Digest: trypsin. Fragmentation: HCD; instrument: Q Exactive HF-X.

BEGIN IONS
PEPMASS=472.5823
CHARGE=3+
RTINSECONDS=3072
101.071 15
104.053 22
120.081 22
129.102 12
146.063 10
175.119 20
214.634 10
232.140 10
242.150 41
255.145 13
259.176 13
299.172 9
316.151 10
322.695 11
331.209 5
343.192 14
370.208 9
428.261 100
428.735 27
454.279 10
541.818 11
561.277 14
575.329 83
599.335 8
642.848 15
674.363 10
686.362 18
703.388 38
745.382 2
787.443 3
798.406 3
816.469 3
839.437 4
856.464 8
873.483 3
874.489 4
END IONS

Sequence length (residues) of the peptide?
Residues: 12.

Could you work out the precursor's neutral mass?
It is 1414.725 Da, since (m/z − 1.00728) × 3 gives that value.

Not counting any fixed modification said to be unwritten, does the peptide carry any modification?
No, there is none to report.

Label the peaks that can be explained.
y1 (175.119) | y5(2+) (322.695) | y7 (856.464) | y7(2+) (428.735) | y9(2+) (541.818) | y10(2+) (599.335) | y11(2+) (642.848) | y7-17 (839.437) | int. SDL (316.151) | Imm-M (104.053)

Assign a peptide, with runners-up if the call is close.
MSDLIPDEALRR (0.99)

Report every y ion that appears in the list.
y1, y5, y7, y9, y10 and y11.